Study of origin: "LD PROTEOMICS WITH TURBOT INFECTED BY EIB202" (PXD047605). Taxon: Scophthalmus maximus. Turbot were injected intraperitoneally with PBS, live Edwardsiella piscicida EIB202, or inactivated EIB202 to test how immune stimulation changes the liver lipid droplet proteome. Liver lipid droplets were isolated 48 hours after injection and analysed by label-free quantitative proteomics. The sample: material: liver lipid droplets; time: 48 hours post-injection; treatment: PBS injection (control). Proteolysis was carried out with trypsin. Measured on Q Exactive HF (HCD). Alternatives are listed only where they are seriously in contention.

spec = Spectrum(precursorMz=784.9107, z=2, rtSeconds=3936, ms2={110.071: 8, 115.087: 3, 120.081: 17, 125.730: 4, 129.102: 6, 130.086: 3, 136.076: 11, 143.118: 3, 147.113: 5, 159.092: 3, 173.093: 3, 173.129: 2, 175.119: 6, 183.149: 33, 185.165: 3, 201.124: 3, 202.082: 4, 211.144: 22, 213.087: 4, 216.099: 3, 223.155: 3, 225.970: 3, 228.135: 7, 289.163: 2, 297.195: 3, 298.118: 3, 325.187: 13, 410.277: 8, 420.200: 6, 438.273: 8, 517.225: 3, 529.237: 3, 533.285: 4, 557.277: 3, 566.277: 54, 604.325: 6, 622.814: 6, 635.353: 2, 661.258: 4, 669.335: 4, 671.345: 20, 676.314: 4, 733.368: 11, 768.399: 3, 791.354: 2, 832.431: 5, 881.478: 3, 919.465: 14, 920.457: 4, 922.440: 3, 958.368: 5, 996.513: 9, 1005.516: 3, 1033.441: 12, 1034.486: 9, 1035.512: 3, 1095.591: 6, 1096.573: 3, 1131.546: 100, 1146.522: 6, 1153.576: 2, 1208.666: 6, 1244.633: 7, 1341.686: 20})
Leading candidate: GGIPLPDSVEAIMNR (confidence 99%)
Modified residues: none
Formula: C67H113N19O22S
Precursor mass error: +2.6 ppm
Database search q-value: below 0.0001
Order taken from the database: G1-I3
Matched peaks: 175.119 -> y1 | 289.163 -> y2 | 420.200 -> y3 | 533.285 -> y4 | 604.325 -> y5 | 733.368 -> y6 | 832.431 -> y7 | 919.465 -> y8 | 1034.486 -> y9 | 1131.546 -> y10 | 566.277 -> y10++ | 1244.633 -> y11 | 622.814 -> y11++ | 1341.686 -> y12 | 671.345 -> y12++ | 228.135 -> b3 | 325.187 -> b4 | 438.273 -> b5 | 557.277 -> y10-H2O++ | 297.195 -> a4 | 410.277 -> a5 | 183.149 -> int(IP-CO) | 211.144 -> int(IP) | 213.087 -> int(PD)